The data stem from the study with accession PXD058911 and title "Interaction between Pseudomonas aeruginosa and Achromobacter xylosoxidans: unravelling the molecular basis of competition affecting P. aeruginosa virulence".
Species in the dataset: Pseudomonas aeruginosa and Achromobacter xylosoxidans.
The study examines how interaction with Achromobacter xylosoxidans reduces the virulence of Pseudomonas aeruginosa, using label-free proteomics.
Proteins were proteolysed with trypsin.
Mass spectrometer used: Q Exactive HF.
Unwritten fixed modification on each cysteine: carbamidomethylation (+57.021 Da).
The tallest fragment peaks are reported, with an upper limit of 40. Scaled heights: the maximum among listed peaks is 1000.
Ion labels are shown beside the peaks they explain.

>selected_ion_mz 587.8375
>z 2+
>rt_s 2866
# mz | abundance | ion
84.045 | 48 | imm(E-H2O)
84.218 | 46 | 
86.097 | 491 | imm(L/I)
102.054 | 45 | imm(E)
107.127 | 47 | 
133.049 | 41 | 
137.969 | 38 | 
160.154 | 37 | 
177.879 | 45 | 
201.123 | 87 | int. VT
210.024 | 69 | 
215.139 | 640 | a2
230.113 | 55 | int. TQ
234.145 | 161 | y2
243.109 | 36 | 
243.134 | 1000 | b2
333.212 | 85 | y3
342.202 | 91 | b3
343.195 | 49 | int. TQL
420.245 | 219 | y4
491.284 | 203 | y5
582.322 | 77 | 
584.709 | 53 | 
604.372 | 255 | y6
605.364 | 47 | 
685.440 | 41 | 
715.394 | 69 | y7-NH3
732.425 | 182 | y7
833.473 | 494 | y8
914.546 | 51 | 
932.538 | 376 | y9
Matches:
#1 LEVTQLASVSK 0.99
Mods: none; Elemental formula: C51H91N13O18; Calculated mass: 1173.6605 Da; Precursor mass error: -0.0 ppm; Bonds covered: 8 of 10; Measured neutral mass: 1173.660 Da